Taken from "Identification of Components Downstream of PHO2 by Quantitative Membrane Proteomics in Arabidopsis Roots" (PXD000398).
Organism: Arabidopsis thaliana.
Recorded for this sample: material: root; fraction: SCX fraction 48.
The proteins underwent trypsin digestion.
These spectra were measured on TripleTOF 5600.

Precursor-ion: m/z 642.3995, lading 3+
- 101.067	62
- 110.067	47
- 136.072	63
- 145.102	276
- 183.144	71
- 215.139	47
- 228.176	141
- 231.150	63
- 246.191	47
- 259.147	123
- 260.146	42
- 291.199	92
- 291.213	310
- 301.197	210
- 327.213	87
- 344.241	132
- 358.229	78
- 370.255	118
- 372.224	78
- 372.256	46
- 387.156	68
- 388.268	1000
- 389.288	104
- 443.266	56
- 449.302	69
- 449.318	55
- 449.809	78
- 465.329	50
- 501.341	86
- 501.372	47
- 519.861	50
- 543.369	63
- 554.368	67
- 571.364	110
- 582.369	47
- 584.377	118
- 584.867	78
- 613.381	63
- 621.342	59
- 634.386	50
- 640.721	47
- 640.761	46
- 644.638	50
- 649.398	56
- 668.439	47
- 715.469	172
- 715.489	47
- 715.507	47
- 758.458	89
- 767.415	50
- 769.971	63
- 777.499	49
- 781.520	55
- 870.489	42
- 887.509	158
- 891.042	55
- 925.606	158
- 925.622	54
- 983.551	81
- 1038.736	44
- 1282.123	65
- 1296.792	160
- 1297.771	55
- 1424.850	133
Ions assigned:
| m/z | ion |
|---|---|
| 291.213 | y1 +K[iTRAQ4plex] |
| 388.268 | y2 +P |
| 758.458 | y5 +EQI |
| 887.509 | y6 +E |
| 259.147 | b1 +[iTRAQ4plex]-N |
| 443.266 | b3 +IA |
| 715.469 | b4 +K[iTRAQ4plex] |
| 925.606 | b6 +PI |
| 584.377 | b8++ +IE |
| 1296.792 | b9 +E |
| 1424.850 | b10 +Q |
| 370.255 | y2-H2O |
| 983.551 | y7-NH3 |
| 344.241 | a2 |
Best candidate: [iTRAQ4plex]-NIAK[iTRAQ4plex]PIIEEQIPK[iTRAQ4plex]
Assignment confidence: 0.99
Other contenders: none found
Formula: C80[13C]9H153N20[15N]3O23; Precursor error: +2.3 ppm; Bonds covered: 10 of 12; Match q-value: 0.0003; Precursor neutral mass: 1924.177 Da; Residues whose order the peaks leave open: I2-A3, P5-I6